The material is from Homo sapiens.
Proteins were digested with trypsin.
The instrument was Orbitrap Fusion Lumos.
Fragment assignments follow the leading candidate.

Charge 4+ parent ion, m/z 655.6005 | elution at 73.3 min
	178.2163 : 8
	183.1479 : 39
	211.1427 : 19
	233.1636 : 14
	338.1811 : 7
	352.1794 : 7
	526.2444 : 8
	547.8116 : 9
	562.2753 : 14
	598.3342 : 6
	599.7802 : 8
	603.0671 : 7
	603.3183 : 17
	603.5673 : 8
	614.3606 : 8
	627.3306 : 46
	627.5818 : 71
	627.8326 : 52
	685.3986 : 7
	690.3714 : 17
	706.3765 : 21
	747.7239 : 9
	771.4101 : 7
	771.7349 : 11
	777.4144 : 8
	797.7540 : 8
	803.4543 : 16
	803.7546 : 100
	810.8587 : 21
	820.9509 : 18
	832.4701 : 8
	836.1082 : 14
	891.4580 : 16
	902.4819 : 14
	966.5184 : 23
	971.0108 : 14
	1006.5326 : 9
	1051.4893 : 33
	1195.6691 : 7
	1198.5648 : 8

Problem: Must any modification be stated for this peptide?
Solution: Modifications to report: none.

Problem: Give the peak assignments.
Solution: 562.2753 y4, 690.3714 y5, 803.4543 y6, 966.5184 y7, 547.8116 y8++, 1195.6691 y9, 598.3342 y9++, 820.9509 y14++, 902.4819 y15++, 971.0108 y16++, 1006.5326 y17++, 747.7239 y19+++, 771.4101 y20+++, 803.7546 y21+++, 603.0671 y21++++, 836.1082 y22+++, 627.3306 y22++++, 211.1427 b2, 183.1479 a2, 603.3183 y21++++ M+1, 603.5673 y21++++ M+2, 627.5818 y22++++ M+1, 627.8326 y22++++ M+2

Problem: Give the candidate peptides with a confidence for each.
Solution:
1. LPPATQAHYGGAFLTKYLKMQQR [firm]